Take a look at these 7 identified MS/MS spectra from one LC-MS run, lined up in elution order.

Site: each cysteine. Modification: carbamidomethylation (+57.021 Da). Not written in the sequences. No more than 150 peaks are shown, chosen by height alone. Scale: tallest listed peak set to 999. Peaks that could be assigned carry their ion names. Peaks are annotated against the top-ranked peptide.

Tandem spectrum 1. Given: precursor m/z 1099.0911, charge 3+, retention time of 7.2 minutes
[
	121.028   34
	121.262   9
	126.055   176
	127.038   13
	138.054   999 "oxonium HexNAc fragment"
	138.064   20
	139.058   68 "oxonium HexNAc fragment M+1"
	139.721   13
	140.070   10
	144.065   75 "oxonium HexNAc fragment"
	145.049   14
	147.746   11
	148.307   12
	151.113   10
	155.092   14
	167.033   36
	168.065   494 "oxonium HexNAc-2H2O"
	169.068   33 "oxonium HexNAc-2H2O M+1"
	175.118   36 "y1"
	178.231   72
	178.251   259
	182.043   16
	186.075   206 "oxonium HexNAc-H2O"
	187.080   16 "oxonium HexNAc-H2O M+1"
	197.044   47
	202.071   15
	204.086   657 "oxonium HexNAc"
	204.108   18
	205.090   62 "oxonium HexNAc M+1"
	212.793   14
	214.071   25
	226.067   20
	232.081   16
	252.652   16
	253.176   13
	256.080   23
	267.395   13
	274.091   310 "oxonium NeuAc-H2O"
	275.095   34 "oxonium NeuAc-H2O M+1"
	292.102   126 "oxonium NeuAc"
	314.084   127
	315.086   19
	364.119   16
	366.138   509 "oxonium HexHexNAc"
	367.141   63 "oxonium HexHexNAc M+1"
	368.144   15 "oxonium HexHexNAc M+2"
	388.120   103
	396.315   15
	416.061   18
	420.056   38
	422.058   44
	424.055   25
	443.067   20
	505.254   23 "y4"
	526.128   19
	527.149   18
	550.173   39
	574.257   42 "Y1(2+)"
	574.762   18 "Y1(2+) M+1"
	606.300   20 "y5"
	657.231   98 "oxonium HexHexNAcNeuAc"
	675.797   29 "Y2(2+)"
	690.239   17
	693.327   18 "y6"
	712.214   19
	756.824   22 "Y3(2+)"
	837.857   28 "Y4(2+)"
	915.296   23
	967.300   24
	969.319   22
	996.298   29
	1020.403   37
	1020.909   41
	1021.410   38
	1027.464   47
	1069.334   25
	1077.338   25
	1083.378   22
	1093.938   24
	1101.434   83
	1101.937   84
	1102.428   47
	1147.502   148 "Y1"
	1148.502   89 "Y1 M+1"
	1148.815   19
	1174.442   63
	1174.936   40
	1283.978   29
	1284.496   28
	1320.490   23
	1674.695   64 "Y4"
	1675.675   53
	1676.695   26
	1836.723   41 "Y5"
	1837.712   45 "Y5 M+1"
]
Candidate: HNSTGCLR carrying about 2351 Da of N-glycan of unsettled composition
Certainty: 90%
Not ruled out: -

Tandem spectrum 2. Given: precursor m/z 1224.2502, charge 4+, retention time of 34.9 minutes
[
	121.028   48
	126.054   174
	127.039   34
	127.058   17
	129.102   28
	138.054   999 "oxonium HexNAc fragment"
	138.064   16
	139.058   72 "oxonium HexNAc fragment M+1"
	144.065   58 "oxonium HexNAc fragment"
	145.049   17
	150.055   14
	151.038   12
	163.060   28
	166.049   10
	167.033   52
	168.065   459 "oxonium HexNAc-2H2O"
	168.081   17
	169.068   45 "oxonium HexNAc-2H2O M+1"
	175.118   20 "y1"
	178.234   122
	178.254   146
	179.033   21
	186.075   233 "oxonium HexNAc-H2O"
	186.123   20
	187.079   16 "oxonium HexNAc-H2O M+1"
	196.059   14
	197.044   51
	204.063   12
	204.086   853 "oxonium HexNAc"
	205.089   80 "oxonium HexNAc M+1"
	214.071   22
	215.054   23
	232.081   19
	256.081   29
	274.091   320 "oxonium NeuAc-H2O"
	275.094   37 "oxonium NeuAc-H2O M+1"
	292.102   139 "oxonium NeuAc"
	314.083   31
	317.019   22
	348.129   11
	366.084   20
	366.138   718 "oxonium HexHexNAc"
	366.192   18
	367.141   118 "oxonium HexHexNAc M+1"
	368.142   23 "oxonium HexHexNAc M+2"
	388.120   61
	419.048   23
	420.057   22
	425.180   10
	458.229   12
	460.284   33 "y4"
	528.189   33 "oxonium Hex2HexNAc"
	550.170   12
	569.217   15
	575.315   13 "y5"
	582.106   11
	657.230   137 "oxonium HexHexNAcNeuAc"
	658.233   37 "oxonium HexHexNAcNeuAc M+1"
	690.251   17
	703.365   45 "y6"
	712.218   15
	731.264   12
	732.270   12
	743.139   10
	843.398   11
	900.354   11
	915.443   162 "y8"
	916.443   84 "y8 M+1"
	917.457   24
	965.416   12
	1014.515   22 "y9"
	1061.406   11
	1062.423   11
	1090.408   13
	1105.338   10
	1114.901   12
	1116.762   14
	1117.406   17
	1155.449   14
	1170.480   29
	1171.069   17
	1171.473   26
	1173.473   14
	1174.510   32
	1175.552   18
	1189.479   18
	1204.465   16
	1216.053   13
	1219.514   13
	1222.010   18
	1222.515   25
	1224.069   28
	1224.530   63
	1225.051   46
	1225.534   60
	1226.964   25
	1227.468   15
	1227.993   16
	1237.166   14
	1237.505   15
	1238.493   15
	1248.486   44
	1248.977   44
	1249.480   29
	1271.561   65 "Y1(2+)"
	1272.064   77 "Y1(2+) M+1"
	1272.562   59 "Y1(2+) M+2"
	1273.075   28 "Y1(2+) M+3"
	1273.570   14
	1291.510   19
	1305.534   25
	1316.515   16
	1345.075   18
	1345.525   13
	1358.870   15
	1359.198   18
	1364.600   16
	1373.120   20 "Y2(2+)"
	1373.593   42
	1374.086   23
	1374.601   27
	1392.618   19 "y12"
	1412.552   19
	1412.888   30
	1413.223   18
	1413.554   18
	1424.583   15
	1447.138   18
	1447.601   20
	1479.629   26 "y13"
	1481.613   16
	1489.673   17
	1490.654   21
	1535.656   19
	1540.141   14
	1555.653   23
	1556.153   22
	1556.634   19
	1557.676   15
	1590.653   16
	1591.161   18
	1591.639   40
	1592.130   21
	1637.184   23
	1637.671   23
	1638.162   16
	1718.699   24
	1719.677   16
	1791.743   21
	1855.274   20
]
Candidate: GLTFQQNASSMCVPDQDTAIR with an N-glycan of about 2555 Da, composition not settled
Certainty: 90%
Not ruled out: -

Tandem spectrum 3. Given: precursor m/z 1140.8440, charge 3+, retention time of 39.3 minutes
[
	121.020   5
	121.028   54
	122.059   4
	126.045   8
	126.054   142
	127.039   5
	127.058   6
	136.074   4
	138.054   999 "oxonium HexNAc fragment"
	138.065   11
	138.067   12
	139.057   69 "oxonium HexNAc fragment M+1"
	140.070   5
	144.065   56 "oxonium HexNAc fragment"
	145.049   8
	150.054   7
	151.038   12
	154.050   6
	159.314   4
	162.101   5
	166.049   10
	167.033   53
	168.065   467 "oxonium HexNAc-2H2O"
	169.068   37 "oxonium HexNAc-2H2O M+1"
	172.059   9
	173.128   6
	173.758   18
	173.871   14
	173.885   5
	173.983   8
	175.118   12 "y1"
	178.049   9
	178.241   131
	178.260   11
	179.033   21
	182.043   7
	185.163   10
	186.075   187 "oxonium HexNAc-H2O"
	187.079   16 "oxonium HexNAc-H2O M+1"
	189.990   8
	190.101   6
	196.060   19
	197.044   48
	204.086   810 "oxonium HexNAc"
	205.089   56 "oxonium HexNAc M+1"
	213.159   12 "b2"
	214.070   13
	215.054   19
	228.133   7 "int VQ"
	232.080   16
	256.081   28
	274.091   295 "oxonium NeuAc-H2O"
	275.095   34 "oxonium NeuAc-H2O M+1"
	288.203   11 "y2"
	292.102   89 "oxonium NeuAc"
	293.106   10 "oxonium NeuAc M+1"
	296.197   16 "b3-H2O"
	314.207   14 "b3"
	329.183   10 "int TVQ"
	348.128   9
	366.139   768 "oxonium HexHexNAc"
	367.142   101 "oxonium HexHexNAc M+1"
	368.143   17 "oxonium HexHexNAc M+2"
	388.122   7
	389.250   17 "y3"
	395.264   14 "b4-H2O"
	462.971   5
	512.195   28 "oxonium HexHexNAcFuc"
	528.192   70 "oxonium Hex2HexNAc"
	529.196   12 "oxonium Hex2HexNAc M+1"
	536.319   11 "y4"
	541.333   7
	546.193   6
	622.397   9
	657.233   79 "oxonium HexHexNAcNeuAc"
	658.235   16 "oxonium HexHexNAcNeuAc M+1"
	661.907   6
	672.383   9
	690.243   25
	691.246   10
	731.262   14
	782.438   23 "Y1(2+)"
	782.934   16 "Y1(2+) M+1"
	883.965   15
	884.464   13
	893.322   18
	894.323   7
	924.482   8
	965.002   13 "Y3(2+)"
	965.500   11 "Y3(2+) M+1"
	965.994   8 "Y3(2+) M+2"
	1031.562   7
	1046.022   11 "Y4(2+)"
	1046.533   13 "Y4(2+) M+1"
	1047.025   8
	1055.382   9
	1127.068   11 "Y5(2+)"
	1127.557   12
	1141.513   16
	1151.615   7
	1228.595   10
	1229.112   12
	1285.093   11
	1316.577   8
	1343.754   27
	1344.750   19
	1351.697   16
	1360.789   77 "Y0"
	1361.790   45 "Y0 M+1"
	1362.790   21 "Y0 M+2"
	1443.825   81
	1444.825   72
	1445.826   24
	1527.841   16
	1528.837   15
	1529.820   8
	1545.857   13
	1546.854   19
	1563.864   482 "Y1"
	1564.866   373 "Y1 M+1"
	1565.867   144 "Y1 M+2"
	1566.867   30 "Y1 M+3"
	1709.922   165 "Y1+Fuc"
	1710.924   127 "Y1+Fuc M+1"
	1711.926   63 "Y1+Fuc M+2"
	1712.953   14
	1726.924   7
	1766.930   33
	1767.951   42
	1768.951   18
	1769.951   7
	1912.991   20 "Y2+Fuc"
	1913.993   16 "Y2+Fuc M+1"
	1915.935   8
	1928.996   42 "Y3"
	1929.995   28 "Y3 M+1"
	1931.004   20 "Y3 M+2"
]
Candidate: VITVQVAN(+2059.73)FTLR
Certainty: 90%
Not ruled out: -
Intensity explained: 81%
Source protein: IgGFc-binding protein (FCGBP, Q9Y6R7)
Residues whose order the peaks leave open: V1-I2, V4-N8

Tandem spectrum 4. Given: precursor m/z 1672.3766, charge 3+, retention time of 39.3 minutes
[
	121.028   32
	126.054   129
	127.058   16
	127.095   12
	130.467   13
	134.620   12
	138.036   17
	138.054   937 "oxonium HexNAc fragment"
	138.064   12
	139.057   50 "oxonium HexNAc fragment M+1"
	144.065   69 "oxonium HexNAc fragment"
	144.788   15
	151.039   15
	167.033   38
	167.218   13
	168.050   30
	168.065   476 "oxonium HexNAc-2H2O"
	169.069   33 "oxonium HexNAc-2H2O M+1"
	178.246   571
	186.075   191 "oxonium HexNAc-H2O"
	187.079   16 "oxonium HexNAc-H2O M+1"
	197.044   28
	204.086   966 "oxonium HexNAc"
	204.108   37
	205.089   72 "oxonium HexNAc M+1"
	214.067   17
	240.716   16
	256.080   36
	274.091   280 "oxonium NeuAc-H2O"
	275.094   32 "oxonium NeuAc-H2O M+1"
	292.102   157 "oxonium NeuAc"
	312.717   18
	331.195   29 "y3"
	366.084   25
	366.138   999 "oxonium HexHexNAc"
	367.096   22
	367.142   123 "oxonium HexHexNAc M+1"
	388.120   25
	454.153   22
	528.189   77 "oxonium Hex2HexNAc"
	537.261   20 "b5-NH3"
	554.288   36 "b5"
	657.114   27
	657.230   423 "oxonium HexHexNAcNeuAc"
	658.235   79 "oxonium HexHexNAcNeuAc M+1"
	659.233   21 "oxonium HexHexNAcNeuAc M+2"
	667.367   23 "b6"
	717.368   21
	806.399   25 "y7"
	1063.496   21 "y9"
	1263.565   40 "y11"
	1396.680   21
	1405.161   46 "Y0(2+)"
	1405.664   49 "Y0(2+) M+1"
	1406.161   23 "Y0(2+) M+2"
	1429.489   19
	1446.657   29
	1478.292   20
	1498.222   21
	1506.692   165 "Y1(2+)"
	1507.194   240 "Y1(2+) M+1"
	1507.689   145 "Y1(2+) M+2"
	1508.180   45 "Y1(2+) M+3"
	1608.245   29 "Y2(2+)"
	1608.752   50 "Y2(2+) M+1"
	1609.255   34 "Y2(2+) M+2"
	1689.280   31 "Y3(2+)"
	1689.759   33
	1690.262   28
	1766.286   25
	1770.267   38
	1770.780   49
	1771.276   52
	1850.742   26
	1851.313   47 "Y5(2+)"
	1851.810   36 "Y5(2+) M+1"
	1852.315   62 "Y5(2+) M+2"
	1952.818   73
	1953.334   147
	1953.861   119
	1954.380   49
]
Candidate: LPTQN(+2204.77)ITFQTESSVAEQEAEFQSPK via the M+1 peak
Certainty: 90%
Not ruled out: -
Intensity explained: 76%
Source protein: Inter-alpha-trypsin inhibitor heavy chain H4 (ITIH4, Q14624)
Residues: 513-537
Residues whose order the peaks leave open: L1-N5, T7-V14, A15-E16, Q17-E18, A19-Q22, S23-K25

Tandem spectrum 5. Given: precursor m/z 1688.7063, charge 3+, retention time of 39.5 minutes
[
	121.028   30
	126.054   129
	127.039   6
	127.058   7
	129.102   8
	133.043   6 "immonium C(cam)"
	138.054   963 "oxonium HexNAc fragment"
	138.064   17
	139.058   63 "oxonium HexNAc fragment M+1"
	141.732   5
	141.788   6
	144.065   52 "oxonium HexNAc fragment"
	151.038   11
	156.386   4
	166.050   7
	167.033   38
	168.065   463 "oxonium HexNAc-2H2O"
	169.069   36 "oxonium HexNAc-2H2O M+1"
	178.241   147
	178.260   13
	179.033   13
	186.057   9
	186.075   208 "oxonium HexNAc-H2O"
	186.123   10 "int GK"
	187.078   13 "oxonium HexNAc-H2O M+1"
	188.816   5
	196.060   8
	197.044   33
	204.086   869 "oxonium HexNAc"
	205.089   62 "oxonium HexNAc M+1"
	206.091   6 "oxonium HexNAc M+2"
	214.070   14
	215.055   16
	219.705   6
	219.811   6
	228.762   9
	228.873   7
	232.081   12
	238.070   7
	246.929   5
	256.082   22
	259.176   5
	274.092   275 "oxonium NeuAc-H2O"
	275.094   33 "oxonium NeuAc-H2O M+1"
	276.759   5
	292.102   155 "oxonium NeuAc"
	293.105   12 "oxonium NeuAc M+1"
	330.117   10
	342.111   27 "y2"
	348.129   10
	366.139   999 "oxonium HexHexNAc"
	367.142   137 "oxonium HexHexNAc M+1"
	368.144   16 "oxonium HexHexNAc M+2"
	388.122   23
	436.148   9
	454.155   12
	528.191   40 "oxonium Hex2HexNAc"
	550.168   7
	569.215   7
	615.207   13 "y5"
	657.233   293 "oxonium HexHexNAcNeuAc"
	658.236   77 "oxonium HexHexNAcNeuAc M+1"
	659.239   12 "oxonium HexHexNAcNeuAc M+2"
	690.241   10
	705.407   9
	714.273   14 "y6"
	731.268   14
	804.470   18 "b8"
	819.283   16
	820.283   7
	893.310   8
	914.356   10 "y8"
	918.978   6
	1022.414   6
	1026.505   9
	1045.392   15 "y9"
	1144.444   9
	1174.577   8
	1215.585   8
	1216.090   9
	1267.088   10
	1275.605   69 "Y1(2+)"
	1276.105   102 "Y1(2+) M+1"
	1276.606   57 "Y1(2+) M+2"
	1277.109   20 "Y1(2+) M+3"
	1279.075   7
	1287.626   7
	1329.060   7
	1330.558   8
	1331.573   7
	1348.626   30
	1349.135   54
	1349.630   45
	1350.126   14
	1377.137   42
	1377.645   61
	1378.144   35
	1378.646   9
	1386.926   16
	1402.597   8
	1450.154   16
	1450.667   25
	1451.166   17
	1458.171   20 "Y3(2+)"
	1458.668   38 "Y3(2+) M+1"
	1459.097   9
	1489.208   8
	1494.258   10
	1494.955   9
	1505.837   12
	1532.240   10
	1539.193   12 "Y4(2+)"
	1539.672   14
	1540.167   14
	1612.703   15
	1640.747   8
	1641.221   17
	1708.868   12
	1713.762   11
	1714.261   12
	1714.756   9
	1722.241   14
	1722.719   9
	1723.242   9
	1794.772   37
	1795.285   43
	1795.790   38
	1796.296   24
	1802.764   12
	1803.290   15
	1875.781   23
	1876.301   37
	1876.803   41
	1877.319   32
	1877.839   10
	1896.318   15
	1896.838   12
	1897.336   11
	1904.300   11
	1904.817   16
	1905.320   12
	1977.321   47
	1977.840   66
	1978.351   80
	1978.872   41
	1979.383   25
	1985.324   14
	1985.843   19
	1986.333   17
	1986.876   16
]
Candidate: LAGKPTHVN(+2715.96)VSVVMAEVDGTCY via the M+1 peak
Certainty: 90%
Not ruled out: -
Intensity explained: 71%
Source protein: Isoform 1 of Immunoglobulin heavy constant alpha 1 (IGHA1, P01876-1)
Residues: 332-353
Residues whose order the peaks leave open: L1-V8, N9-V13, A15-E16, D18-T20, C21-Y22

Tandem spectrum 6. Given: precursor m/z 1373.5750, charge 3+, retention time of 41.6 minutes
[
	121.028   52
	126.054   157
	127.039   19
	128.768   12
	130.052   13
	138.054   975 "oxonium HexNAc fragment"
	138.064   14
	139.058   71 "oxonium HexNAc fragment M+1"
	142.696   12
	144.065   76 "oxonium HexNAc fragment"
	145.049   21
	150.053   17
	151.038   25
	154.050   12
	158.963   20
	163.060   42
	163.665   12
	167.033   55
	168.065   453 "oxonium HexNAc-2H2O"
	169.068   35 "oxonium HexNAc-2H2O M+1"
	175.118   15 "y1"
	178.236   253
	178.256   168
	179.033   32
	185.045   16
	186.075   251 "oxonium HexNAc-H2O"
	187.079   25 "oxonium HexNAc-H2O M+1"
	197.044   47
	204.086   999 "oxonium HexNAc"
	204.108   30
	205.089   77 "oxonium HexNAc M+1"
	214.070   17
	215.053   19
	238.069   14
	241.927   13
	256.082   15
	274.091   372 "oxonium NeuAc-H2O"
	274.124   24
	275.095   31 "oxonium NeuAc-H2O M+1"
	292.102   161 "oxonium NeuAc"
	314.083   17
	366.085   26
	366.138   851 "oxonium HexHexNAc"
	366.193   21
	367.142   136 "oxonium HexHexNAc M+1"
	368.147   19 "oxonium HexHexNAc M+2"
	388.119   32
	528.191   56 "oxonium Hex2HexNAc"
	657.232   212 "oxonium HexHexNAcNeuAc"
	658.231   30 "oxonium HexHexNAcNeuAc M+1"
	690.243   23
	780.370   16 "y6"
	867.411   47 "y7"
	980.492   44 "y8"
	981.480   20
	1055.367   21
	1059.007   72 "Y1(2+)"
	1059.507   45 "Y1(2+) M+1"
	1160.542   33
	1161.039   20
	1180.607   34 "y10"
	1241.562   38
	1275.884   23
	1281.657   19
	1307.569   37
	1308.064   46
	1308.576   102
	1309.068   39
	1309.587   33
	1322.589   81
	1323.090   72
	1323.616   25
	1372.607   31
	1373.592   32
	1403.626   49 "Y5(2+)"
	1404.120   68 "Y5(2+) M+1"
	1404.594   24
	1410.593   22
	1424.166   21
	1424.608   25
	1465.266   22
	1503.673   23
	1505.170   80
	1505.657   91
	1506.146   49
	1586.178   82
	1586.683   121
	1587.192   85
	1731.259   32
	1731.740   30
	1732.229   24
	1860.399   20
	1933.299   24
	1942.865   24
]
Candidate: LGYNAN(+2204.77)TSILSFQAVCR
Certainty: 90%
Not ruled out: -
Intensity explained: 66%
Source protein: Complement factor H-related protein 3 (CFHR3, Q02985)
Residues: 304-320
Residues whose order the peaks leave open: L1-T7, S8-I9, F12-C16

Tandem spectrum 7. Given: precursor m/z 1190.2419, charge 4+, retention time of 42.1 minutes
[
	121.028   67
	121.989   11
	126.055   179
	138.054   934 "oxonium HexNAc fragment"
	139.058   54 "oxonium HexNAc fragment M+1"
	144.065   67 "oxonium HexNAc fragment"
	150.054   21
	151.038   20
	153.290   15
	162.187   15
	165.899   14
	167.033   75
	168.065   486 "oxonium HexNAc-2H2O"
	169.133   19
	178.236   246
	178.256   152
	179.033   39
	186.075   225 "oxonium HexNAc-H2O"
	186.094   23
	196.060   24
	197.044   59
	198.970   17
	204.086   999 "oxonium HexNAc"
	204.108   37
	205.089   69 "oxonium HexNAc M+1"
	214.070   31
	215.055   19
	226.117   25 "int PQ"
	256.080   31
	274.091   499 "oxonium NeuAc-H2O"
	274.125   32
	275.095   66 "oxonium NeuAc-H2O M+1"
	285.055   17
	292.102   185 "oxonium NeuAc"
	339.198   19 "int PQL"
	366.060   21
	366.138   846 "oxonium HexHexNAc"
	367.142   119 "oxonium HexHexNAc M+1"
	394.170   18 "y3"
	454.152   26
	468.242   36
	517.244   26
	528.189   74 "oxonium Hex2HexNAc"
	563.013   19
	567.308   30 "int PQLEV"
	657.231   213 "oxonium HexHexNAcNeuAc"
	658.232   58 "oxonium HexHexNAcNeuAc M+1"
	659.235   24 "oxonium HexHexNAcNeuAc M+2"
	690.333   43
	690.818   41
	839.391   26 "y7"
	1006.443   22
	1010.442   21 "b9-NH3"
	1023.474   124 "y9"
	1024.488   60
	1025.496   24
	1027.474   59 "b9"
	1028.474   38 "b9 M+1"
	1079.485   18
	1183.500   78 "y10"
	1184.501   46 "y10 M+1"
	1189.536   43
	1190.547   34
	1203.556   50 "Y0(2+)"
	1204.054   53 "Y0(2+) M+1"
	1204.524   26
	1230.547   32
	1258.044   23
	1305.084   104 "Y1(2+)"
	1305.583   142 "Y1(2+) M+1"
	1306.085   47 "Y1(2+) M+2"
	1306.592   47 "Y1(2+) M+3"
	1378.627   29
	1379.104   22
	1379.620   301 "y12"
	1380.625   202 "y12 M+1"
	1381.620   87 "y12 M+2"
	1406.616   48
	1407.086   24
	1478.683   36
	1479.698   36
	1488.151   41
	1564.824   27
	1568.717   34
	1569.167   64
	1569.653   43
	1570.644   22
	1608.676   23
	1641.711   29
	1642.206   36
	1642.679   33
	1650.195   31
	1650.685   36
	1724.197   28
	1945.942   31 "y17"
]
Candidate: NVSCPQLEVPVCPSGFQLSCK carrying about 2352 Da of N-glycan of unsettled composition
Certainty: 90%
Not ruled out: -

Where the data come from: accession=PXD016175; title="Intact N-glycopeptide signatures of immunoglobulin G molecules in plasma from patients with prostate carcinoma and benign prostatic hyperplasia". The biological source of the sample is Homo sapiens. Sample details: material: blood plasma, purified IgG; clinical group: prostate carcinoma; extract: HILIC N-glycopeptide enrichment. Protease for the digest: trypsin. The instrument in this experiment was Orbitrap Fusion Lumos; ions were fragmented by HCD.